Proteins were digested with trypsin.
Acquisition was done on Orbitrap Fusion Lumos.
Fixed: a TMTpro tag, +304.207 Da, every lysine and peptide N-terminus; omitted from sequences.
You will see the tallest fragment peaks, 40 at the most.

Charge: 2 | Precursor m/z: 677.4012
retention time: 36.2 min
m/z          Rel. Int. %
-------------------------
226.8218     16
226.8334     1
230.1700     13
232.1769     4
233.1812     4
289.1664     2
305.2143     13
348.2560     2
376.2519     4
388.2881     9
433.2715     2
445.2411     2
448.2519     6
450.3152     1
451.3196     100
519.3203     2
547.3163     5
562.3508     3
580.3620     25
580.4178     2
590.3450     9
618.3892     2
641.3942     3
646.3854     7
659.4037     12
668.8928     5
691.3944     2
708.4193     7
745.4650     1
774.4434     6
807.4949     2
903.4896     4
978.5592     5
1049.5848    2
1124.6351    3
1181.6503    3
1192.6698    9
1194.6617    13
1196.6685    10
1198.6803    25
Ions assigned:
m/z 451.3196: y1
m/z 580.3620: y2
m/z 708.4193: y3
m/z 807.4949: y4
m/z 978.5592: y6
m/z 376.2519: b1
m/z 433.2715: b2
m/z 547.3163: b3
m/z 646.3854: b4
m/z 774.4434: b5
m/z 903.4896: b6
m/z 562.3508: y2-H2O
m/z 691.3944: y3-NH3
m/z 348.2560: a1
m/z 519.3203: a3
m/z 618.3892: a4
m/z 668.8928: parent-NH3++
m/z 305.2143: cleaved tag
Sequence: AGNVQEK
Confidence in the match: 99%
Theoretical neutral mass: 1352.7909 Da | Precursor mass error: -2.3 ppm | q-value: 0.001 | Measured neutral mass: 1352.788 Da | Residues whose order the peaks leave open: none